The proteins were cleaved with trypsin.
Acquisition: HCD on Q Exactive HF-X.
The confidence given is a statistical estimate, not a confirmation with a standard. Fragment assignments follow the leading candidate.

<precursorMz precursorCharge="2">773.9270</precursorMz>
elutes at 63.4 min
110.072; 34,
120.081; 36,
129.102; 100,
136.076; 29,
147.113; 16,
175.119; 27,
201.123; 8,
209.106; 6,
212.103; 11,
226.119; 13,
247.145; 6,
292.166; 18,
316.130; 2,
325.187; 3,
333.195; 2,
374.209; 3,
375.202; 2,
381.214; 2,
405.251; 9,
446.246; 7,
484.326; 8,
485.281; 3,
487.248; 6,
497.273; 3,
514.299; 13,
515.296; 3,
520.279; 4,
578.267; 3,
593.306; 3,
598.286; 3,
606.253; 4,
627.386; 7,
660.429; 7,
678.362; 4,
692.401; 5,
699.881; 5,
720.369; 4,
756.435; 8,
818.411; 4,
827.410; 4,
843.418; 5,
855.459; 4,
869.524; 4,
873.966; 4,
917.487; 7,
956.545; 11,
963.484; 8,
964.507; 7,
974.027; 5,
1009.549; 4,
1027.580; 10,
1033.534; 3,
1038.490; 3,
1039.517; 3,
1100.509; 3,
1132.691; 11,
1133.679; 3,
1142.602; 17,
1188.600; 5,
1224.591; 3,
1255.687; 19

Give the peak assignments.
- 136.076: imm Y
- 175.119: y1
- 292.166: b2
- 405.251: b3
- 497.273: y4-NH3
- 514.299: y4
- 520.279: b4
- 627.386: y5
- 678.362: b12-NH3++
- 692.401: y12++
- 756.435: y6
- 869.524: y7
- 956.545: y8
- 1027.580: y9
- 1142.602: y10
- 1255.687: y11

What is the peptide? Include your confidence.
- YKIDASLEIPLER (0.99)

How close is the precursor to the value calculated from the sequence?
The deviation from the calculated m/z of 773.9274 is -0.5 ppm.

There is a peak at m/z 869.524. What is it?
For m/z 869.524, the assignment is y7: the last 7 residues (LEIPLER), charge 1+.

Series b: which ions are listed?
b2, b3 and b4.